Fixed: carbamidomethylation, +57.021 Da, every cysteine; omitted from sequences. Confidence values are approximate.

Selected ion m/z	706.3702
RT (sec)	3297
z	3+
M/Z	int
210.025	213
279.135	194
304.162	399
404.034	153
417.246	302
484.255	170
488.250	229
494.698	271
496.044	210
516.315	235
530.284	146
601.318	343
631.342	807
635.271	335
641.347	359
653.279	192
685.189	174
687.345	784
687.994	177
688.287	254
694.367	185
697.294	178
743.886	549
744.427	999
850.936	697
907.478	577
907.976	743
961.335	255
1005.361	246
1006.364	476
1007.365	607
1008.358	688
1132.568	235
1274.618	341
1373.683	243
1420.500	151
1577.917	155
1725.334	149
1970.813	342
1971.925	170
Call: ISSIEASQLTDEVIDVLER
Probability correct: 0.90
Alternative assignments: none close
PTMs: none
Formula: C90H153N23O35
Neutral mass: 2116.089 Da
Marked peaks:
y2 304.162
y3 417.246
y4 516.315
y5 631.342
y6 744.427
b5 530.284
b6 601.318
b12 1274.618
b13 1373.683

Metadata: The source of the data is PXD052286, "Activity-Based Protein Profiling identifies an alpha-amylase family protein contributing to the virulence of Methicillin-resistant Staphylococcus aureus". The sample is from Staphylococcus aureus. The sample: strain: USA300 JE2; material: cells; medium: tryptic soy agar with 100 mM MgCl2; time: 24 h growth; extract: streptavidin enrichment of probe-labelled proteins. Enzymatic digestion was performed using trypsin. Peptides were fragmented with CID and the spectra were recorded on LTQ Orbitrap.